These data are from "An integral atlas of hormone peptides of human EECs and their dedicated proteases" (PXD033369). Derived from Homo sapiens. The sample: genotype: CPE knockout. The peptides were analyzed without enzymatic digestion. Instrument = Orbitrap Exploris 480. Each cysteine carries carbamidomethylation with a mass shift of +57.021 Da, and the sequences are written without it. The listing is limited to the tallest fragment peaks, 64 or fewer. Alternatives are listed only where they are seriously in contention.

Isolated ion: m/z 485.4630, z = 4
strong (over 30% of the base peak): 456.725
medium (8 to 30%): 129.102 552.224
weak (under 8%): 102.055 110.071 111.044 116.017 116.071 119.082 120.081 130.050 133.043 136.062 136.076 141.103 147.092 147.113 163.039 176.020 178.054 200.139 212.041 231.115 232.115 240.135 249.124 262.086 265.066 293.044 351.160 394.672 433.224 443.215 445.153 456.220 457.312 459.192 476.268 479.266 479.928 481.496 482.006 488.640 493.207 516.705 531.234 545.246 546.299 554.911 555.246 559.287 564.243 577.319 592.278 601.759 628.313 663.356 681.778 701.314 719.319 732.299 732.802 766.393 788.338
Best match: EFAKTCVADESHAGCEK
Reliability: 0.99
Bond coverage: 13 of 16
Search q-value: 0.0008
Protein match: Albumin (ALB, P02769)
Residues: 72-88
Organism: Bos taurus
Observed mass: 1937.823 Da
What each peak is: 102.06 is a1, 110.07 is imm(H), 120.08 is imm(F), 129.10 is y1-18, 133.04 is imm(C(cam)), 147.11 is y1, 249.12 is a2, 351.16 is y6(2+), 394.67 is y7(2+), 459.19 is y8(2+), 493.21 is y4, 516.71 is y9(2+), 531.23 is y14(3+), 552.22 is y10(2+), 554.91 is y15(3+), 555.25 is y15(3+)+i, 559.29 is b5-18, 564.24 is y5, 601.76 is y11(2+), 681.78 is y12(2+), 719.32 is b6-18, 732.30 is y13(2+), 732.80 is y13(2+)+i, 788.34 is y7